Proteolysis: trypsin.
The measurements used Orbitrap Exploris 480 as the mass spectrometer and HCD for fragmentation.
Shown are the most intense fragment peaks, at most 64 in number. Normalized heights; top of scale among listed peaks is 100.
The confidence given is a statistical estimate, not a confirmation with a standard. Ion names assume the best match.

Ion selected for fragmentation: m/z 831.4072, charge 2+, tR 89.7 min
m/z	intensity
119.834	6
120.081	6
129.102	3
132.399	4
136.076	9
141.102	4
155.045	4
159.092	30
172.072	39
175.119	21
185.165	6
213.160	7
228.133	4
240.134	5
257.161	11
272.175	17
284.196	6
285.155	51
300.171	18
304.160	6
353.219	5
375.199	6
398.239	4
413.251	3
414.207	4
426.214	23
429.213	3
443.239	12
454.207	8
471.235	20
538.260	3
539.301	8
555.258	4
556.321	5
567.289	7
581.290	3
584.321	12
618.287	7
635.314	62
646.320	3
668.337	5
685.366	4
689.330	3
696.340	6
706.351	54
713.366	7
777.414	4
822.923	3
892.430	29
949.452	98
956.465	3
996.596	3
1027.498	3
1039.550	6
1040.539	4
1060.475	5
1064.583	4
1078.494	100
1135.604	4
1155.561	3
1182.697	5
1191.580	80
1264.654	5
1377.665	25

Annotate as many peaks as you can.
| m/z | ion |
|---|---|
| 175.119 | y1 +R |
| 304.160 | y2 +E |
| 375.199 | y3 +A |
| 538.260 | y4 +Y |
| 635.314 | y5 +P |
| 706.351 | y6 +A |
| 892.430 | y7 +W |
| 949.452 | y8 +G |
| 1078.494 | y9 +E |
| 1191.580 | y10 +L |
| 1377.665 | y11 +W |
| 689.330 | y11++ |
| 172.072 | b2 +GN |
| 285.155 | b3 +L |
| 471.235 | b4 +W |
| 584.321 | b5 +L |
| 713.366 | b6 +E |
| 956.465 | b8 +GW |
| 1027.498 | b9 +A |
| 618.287 | y5-NH3 |
| 1060.475 | y9-H2O |
| 155.045 | b2-NH3 |
| 454.207 | b4-NH3 |
| 567.289 | b5-NH3 |
| 696.340 | b6-NH3 |
| 257.161 | a3 |
| 443.239 | a4 |
| 556.321 | a5 |
| 685.366 | a6 |
| 228.133 | int NL |
| 272.175 | int LW-CO |
| 300.171 | int LW |
| 413.251 | int LWL |
| 429.213 | int WLE |
| 136.076 | Imm-Y |
| 159.092 | Imm-W |

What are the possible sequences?
GNLWLEGWAPYAER
Confidence in the match: 99%

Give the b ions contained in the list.
b2, b3, b4, b5, b6, b8 and b9.

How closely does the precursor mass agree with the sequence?
By calculation the m/z is 831.4072, which means an error of 0.0 ppm.

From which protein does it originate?
MOSC domain containing protein (Pden_0878, A1B0E5), residues 167 to 180.

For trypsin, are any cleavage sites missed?
No.